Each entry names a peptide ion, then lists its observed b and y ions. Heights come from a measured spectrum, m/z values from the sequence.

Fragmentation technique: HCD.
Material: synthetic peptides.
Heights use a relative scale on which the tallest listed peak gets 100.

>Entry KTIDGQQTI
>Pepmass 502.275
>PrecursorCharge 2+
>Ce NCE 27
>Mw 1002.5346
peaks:
(132.10; 63) = y1|(230.15; 10) = b2|(233.15; 89) = y2|(322.17; 15) = b6^2|
(343.23; 22) = b3|(361.21; 9) = y3|(386.20; 20) = b7^2|(436.73; 48) = b8^2|
(458.26; 38) = b4|(515.28; 9) = b5|(643.34; 58) = b6|(771.40; 100) = b7|
(872.45; 62) = b8
END

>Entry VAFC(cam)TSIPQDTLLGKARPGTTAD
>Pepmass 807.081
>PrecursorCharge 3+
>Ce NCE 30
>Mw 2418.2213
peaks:
(134.04; 1) = y1|(171.11; 17) = b2|(318.18; 6) = b3|(487.26; 1) = y10^2|
(543.80; 1) = y11^2|(561.25; 10) = y6|(600.34; 1) = y12^2|(650.86; 3) = y13^2|
(708.38; 2) = y14^2|(717.35; 5) = y7|(772.41; 2) = y15^2|(779.38; 1) = b7|
(788.39; 10) = y8|(820.93; 100) = y16^2|(877.48; 10) = y17^2|(916.48; 4) = y9|
(920.99; 8) = y18^2|(971.52; 13) = y19^2|(973.51; 23) = y10|(1051.53; 6) = y20^2|
(1086.59; 13) = y11|(1125.07; 2) = y21^2|(1199.67; 4) = y12|(1300.72; 5) = y13|
(1415.75; 5) = y14|(1543.81; 1) = y15|(1640.86; 12) = y16
END

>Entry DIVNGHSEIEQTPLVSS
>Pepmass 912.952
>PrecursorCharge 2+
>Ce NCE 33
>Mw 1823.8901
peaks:
(106.05; 4) = y1|(193.08; 30) = y2|(229.12; 46) = b2|(292.15; 23) = y3|
(328.19; 16) = b3|(442.23; 5) = b4|(483.24; 6) = b9^2|(499.25; 4) = b5|
(502.29; 99) = y5|(547.76; 27) = b10^2|(603.33; 11) = y6|(611.79; 22) = b11^2|
(636.31; 43) = b6|(662.31; 60) = b12^2|(710.84; 21) = b13^2|(723.34; 35) = b7|
(852.38; 78) = b8|(860.43; 5) = b16^2|(860.44; 5) = y8|(965.47; 100) = b9|
(1094.51; 97) = b10|(1222.57; 59) = b11|(1323.62; 56) = b12
END

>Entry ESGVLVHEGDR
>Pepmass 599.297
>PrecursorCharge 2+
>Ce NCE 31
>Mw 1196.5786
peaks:
(175.12; 15) = y1|(217.08; 4) = b2|(274.10; 20) = b3|(290.15; 1) = y2|
(307.14; 16) = y5^2|(347.17; 17) = y3|(356.67; 9) = y6^2|(373.17; 19) = b4|
(413.21; 23) = y7^2|(462.75; 6) = y8^2|(476.21; 24) = y4|(486.26; 11) = b5|
(491.26; 23) = y9^2|(534.78; 20) = y10^2|(585.32; 4) = b6|(613.27; 100) = y5|
(712.34; 72) = y6|(722.38; 4) = b7|(825.42; 76) = y7|(851.43; 3) = b8|
(924.49; 4) = y8|(981.51; 14) = y9|(1023.47; 3) = b10|(1068.54; 2) = y10
END